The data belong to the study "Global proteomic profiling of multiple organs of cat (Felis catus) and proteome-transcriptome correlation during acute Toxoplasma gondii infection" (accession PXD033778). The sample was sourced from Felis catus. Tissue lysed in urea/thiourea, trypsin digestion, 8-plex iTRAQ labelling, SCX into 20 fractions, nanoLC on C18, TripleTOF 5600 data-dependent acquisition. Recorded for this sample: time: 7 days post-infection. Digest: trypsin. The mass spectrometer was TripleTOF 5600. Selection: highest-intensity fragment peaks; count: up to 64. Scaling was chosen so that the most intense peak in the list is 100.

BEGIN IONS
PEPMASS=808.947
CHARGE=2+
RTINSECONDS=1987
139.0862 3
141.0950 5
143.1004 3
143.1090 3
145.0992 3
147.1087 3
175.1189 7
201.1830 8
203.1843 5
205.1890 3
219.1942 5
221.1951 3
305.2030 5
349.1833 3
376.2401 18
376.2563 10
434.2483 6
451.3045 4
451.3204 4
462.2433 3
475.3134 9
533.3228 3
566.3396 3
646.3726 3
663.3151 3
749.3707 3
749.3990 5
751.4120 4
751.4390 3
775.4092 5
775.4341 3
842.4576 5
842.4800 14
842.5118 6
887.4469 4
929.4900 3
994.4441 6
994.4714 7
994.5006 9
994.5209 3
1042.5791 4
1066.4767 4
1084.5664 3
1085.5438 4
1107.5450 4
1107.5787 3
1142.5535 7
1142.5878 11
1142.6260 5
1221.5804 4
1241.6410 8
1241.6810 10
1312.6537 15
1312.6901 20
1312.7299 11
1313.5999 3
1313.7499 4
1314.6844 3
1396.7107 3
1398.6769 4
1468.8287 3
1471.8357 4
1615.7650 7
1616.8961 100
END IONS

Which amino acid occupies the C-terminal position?
Arginine, written R.

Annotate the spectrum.
175.1189	y1
376.2563	b1
462.2433	y3
475.3134	b2
646.3726	b4
775.4341	b5
842.4800	y7
929.4900	b7
1042.5791	b8
1142.5878	y10
1241.6810	y11
1616.8961	prec

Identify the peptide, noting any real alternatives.
(itraq8)-AVGNEPGIITWR - 99%

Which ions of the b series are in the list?
b1, b2, b4, b5, b7 and b8.